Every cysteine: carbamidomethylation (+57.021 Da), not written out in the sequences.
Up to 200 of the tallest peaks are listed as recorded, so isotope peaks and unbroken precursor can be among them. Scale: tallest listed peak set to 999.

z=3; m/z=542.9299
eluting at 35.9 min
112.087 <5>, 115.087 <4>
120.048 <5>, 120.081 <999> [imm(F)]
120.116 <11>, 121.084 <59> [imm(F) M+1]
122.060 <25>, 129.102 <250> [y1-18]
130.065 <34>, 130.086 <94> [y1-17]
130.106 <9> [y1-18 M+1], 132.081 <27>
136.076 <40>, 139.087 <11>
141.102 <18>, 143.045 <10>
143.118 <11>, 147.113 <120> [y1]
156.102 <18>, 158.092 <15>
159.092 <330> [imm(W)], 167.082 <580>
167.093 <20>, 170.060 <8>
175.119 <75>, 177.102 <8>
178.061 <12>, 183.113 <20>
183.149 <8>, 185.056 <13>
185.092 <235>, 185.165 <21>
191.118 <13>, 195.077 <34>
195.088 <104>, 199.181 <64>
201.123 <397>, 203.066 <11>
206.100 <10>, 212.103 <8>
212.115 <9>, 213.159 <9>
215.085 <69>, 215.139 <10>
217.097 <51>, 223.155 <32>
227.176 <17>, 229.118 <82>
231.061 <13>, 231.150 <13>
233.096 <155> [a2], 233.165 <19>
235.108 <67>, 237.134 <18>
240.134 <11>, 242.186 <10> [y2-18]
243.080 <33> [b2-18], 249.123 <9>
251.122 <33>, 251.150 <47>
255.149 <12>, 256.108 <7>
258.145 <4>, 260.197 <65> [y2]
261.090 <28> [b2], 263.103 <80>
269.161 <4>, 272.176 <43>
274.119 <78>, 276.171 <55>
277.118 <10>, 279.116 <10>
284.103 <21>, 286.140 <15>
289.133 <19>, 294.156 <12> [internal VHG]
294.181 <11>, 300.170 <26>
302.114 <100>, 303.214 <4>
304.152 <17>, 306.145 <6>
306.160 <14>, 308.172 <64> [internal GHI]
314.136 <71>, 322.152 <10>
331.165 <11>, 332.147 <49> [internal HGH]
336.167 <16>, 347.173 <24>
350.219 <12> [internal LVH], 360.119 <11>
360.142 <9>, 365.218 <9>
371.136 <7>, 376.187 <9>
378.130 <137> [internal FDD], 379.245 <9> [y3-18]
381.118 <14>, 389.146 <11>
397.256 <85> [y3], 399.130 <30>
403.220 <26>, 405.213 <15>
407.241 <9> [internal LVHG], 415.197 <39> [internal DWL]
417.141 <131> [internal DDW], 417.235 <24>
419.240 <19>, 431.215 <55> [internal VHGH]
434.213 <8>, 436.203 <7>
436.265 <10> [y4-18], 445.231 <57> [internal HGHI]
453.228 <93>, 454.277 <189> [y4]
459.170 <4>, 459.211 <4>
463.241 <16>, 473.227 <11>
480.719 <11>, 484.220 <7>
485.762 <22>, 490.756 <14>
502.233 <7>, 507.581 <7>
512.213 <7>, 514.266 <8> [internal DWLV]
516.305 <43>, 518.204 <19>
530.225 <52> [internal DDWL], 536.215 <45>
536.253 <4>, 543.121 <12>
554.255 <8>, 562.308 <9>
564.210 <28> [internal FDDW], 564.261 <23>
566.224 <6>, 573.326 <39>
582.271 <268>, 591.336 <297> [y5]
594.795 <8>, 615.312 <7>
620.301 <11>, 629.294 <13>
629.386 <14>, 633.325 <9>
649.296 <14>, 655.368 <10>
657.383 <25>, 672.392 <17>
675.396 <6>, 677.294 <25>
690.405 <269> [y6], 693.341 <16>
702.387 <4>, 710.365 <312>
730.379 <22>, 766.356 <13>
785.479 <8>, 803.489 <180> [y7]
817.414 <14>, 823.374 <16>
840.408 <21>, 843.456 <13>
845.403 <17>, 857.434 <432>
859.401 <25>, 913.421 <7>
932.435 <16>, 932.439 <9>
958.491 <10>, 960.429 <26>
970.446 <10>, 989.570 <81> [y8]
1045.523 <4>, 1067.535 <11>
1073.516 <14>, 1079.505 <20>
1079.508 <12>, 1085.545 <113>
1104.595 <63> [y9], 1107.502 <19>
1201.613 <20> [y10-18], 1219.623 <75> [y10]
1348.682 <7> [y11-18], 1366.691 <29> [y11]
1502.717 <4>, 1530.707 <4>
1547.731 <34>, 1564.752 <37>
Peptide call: EMFDDWLVHGHIK [near certain]
Modified residues: none
Monoisotopic mass: 1625.7660 Da
Mass error: +1.1 ppm
Share of listed intensity explained: 43%
Bonds covered: 11 of 12
Source protein: Plasmodium RESA N-terminal domain-containing protein (PF3D7_1476300, Q8IK74)
Protein positions: 228-240
Organism: Plasmodium falciparum
Measured neutral mass: 1625.768 Da
Likely also present: DIFKEFMR/2 at m/z 543.28, with y1 = 175.119; b2 = 229.118; y2 = 306.160; b3 = 376.187; y3 = 453.228; y4 = 582.271; b5 = 633.325; y5 = 710.365; y6 = 857.434

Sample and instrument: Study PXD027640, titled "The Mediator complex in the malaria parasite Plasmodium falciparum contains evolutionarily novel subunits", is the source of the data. Species sampled: Plasmodium falciparum 3D7. The study asks whether Plasmodium falciparum has a Mediator complex. It identifies interaction partners of the conserved Mediator subunit PfMed31 by co-immunoprecipitation of HA-tagged PfMed31 from parasites, followed by mass spectrometry. Only one pull-down run is deposited. The sample: strain: 3D7; genotype: PfMed31 HA-tagged; treatment: bait: PfMed31-HA. The sample was digested using trypsin. For these measurements the instrument was Q Exactive.